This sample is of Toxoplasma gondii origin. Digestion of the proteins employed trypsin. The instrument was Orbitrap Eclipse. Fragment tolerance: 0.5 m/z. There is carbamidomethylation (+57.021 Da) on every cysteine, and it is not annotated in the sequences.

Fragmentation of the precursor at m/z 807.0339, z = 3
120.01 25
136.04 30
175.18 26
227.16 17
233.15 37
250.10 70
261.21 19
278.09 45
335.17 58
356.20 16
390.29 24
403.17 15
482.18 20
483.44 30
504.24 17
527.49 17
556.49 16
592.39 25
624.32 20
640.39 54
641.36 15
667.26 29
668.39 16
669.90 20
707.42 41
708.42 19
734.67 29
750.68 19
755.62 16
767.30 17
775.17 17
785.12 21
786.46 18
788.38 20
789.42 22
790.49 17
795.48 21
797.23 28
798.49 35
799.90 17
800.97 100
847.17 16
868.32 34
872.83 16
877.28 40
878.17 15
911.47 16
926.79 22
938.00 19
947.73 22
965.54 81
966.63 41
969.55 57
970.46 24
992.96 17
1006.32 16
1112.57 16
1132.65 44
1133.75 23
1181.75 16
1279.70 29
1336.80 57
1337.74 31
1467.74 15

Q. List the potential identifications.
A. {"M[Oxidation]LENYPSTPEEFPEVGAEAHR": "very high, 99%"}

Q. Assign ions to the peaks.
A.
ion	m/z
parent-H2O^3	800.97
y9	965.54
y6	640.39
y9 M+1	966.63
y16^2	877.28
a2	233.15
immonium Y	136.04
y9^2	483.44
y13^2	734.67
b5	667.26
y1	175.18
b3	390.29
y14^2	785.12
b2	261.21
b4	504.24
y10	1112.57
b5 M+1	668.39
y6 M+1	641.36
y13	1467.74

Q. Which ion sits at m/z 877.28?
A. That's y16^2 at m/z 877.28, in other words the last 16 residues (PSTPEEFPEVGAEAHR), charge 2+.

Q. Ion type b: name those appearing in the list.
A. b2, b3, b4 and b5.